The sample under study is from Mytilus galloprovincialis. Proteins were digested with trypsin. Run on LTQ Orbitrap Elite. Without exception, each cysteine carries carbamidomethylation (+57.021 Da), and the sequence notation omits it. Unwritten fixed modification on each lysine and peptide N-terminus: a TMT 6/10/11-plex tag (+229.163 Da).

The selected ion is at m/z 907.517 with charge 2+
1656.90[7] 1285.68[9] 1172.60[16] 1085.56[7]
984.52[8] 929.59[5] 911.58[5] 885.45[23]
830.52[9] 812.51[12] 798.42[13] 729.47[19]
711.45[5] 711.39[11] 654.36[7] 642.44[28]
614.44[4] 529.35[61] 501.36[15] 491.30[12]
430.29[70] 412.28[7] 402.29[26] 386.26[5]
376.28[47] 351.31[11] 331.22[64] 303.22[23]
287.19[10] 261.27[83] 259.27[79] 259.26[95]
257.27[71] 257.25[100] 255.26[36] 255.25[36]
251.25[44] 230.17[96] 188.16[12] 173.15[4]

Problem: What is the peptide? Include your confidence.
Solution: TVVLSTVSSGYDK
Match confidence: 0.99

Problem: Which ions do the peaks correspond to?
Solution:
| m/z | ion |
|---|---|
| 230.17 | whole tag |
| 303.22 | a1 |
| 331.22 | b1 |
| 376.28 | y1 |
| 402.29 | a2 |
| 412.28 | b2-H2O |
| 430.29 | b2 |
| 491.30 | y2 |
| 501.36 | a3 |
| 529.35 | b3 |
| 614.44 | a4 |
| 642.44 | b4 |
| 654.36 | y3 |
| 711.39 | y4 |
| 711.45 | b5-H2O |
| 729.47 | b5 |
| 798.42 | y5 |
| 812.51 | b6-H2O |
| 830.52 | b6 |
| 885.45 | y6 |
| 911.58 | b7-H2O |
| 929.59 | b7 |
| 984.52 | y7 |
| 1085.56 | y8 |
| 1172.60 | y9 |
| 1285.68 | y10 |

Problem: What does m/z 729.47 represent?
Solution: The identity of the m/z 729.47 peak is b5: the first 5 residues (TVVLS), charge 1+.